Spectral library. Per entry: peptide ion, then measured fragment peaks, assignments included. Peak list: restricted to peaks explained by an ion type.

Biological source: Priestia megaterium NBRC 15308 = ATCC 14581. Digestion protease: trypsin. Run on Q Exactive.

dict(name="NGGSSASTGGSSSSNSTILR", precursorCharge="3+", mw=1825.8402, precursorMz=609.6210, peak_list={
    127.050: (11, "int. GS-18"),
    144.077: (19, "a2"),
    145.060: (10, "int. GS"),
    147.076: (16, "int. SS-28"),
    155.045: (20, "b2-17"),
    157.060: (27, "int. SS-18"),
    159.076: (17, "int. SA"),
    172.071: (57, "b2"),
    175.071: (16, "int. SS"),
    175.119: (100, "y1"),
    184.072: (15, "int. SN-18"),
    198.087: (10, "int. TGG-18"),
    202.082: (27, "int. SN"),
    212.066: (22, "b3-17"),
    216.098: (10, "int. TGG"),
    229.093: (26, "b3"),
    271.176: (15, "y2-17"),
    288.203: (68, "y2"),
    299.097: (15, "b4-17"),
    401.287: (47, "y3"),
    502.333: (70, "y4"),
    589.366: (95, "y5"),
    686.386: (17, "y6-17"),
    703.409: (96, "y6"),
    773.417: (21, "y7-17"),
    790.439: (100, "y7"),
    859.469: (10, "y8-18"),
    860.451: (15, "y8-17"),
    877.472: (94, "y8"),
    964.499: (38, "y9"),
    1165.584: (16, "y12")
})
Estimated probability: 99%

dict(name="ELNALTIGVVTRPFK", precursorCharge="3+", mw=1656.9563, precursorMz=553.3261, peak_list={
    120.081: (21, "imm. F"),
    129.102: (26, "y1-18"),
    130.086: (13, "y1-17"),
    143.117: (6, "int. IG-28"),
    147.113: (7, "y1"),
    157.133: (6, "int. AL-28"),
    158.092: (9, "int. NA-28"),
    171.113: (4, "int. IG"),
    173.128: (6, "int. VT-28"),
    183.113: (4, "int. VT-18"),
    185.129: (6, "int. AL"),
    186.088: (10, "int. NA"),
    201.123: (5, "int. VT"),
    215.139: (49, "a2"),
    225.123: (25, "b2-18"),
    254.150: (7, "int. TIG-18"),
    268.165: (4, "int. ALT-18"),
    272.161: (6, "int. TIG"),
    286.177: (4, "int. ALT"),
    299.172: (8, "int. LNA"),
    339.166: (79, "b3-18"),
    357.221: (6, "int. VTR"),
    374.229: (7, "y6(2+)"),
    391.234: (11, "y3"),
    410.206: (24, "b4-18"),
    452.275: (8, "y8(2+)"),
    547.336: (7, "y4"),
    648.382: (25, "y5"),
    729.436: (4, "y6-18"),
    747.450: (46, "y6"),
    846.515: (8, "y7"),
    886.516: (6, "y8-17"),
    903.540: (100, "y8"),
    1016.627: (9, "y9"),
    1117.673: (19, "y10")
})
Estimated probability: 99%

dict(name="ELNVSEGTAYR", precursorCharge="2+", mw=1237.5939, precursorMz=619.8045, peak_list={
    86.097: (59, "imm. L/I"),
    87.056: (29, "imm. N"),
    102.055: (8, "a1"),
    112.087: (11, "imm. R-17"),
    136.075: (8, "imm. Y"),
    157.108: (7, "y1-18"),
    158.092: (20, "y1-17"),
    175.119: (98, "y1"),
    186.123: (41, "int. NV-28"),
    214.119: (17, "int. NV"),
    215.139: (96, "a2"),
    225.123: (69, "b2-18"),
    228.135: (7, "int. LN"),
    243.133: (20, "b2"),
    321.155: (13, "y2-17"),
    339.166: (100, "b3-18"),
    357.177: (8, "b3"),
    567.287: (58, "y5"),
    696.325: (12, "y6"),
    783.361: (59, "y7"),
    882.432: (8, "y8")
})
Estimated probability: 99%